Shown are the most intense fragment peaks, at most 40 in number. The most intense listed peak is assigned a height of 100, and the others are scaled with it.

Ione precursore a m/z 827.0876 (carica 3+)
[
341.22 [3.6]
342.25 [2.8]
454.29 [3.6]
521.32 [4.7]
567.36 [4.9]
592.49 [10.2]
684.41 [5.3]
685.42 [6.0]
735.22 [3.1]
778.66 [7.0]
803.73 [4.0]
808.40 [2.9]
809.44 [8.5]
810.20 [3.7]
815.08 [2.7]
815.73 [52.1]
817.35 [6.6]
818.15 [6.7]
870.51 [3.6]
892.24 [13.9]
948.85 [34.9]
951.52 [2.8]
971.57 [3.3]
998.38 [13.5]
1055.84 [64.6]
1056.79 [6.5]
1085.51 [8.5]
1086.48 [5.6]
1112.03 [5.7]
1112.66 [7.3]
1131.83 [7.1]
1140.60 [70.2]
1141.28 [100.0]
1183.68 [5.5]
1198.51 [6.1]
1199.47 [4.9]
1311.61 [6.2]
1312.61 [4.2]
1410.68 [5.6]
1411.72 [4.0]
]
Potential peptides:
* AQGIDVINLSVGEPDFNTPDHIK	firm
Mods: none
Elemental formula: C109H171N29O37
Calculated mass: 2478.2391 Da
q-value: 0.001
Neutral mass: 2478.241 Da
Order not fixed by the main ion series: A1-Q2, N8-L9, S10-V11, G12-E13, P14-D15, F16-K23
Interpreted peaks: 567.36 -> b6-NH3; 592.49 -> y10^2; 685.42 -> y12^2; 778.66 -> y14^2; 892.24 -> y16^2; 948.85 -> y17^2; 971.57 -> y8; 998.38 -> y18^2; 1055.84 -> y19^2; 1112.03 -> y20^2; 1140.60 -> y21^2; 1183.68 -> y10

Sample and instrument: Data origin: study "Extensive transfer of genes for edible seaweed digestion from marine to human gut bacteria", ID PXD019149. Sample from Bacteroides thetaiotaomicron. Bacteroides thetaiotaomicron strain 3731 was grown on seaweed-derived carrageenan or galactose as the sole carbon source, in triplicate. Soluble, secreted and membrane proteomes were enriched and analysed by LC-MS/MS to find proteins used in seaweed polysaccharide degradation. Conditions of this sample: strain: 3731. Protease used: trypsin. MS/MS acquired on LTQ Orbitrap Classic. Fragment m/z values are accurate only to about 0.5.